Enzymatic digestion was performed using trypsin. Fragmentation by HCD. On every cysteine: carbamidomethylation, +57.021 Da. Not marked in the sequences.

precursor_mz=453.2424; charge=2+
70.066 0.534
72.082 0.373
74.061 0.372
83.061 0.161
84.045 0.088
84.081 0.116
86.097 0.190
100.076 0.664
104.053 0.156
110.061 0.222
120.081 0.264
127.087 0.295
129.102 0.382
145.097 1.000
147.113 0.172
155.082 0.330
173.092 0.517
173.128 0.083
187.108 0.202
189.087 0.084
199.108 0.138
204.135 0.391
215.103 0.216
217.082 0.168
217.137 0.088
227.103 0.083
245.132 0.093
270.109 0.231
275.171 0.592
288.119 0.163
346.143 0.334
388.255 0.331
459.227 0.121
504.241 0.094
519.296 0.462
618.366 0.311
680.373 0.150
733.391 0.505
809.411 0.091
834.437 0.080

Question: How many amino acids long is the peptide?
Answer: Its length is 9 residues.

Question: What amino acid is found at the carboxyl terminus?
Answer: K = lysine.

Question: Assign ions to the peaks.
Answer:
147.113 → y1
204.135 → y2
275.171 → y3
388.255 → y4
519.296 → y5
618.366 → y6
733.391 → y7
834.437 → y8
173.092 → b2
288.119 → b3
129.102 → y1-H2O
187.108 → y2-NH3
155.082 → b2-H2O
270.109 → b3-H2O
145.097 → a2
189.087 → int TD-CO
215.103 → int DV
217.082 → int TD
217.137 → int ML-CO
245.132 → int ML
346.143 → int DVM
459.227 → int DVML
72.082 → imm(V)
74.061 → imm(T)
84.081 → imm(K-NH3)
86.097 → imm(L/I)
104.053 → imm(M)

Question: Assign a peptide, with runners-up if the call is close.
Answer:
1. ATDVMLAGK (fairly confident, 90%)
2. ATDVMIAGK (doubtful, 5%)

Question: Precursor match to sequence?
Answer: The error is +1.6 ppm relative to the theoretical m/z of 453.2417.